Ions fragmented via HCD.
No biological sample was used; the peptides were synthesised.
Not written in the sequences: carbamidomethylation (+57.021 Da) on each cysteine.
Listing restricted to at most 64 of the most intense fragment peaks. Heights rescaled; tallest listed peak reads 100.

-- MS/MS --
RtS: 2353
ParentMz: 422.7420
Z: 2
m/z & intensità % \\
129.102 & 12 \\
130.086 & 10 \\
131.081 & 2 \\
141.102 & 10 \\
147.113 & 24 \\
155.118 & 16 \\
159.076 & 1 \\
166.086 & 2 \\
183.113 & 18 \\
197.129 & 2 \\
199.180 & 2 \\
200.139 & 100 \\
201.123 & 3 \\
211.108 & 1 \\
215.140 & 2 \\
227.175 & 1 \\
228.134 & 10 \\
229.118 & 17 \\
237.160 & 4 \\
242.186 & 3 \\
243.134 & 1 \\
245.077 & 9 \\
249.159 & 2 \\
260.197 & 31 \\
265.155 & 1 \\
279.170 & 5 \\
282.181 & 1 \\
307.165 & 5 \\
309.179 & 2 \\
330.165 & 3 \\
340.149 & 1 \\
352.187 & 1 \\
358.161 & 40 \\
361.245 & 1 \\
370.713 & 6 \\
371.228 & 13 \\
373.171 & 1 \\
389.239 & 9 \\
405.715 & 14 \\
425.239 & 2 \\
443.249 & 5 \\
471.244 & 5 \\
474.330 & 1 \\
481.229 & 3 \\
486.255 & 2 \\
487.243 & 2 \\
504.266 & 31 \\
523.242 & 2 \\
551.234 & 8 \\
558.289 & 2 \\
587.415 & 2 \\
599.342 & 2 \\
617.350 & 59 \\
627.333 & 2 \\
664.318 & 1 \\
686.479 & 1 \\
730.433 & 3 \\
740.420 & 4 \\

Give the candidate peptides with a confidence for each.
NILDEIK - 0.99

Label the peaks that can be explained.
200.139 -> a(2) | 617.350 -> y(5) | 358.161 -> LDE internal | 260.197 -> y(2) | 504.266 -> y(4) | 147.113 -> y(1) | 229.118 -> LD internal | 371.228 -> y(3)-H2O | 129.102 -> y(1)-H2O | 228.134 -> b(2) | 130.086 -> y(1)-NH3 | 245.077 -> DE internal | 389.239 -> y(3) | 471.244 -> ILDE internal | 201.123 -> LD-CO internal | 242.186 -> y(2)-H2O | 730.433 -> y(6) | 486.255 -> y(4)-H2O | 309.179 -> y(5)²⁺ | 215.140 -> EI-CO internal | 199.180 -> IL-CO internal | 599.342 -> y(5)-H2O | 487.243 -> y(4)-NH3 | 340.149 -> LDE-H2O internal | 211.108 -> b(2)-NH3 | 243.134 -> EI internal | 227.175 -> IL internal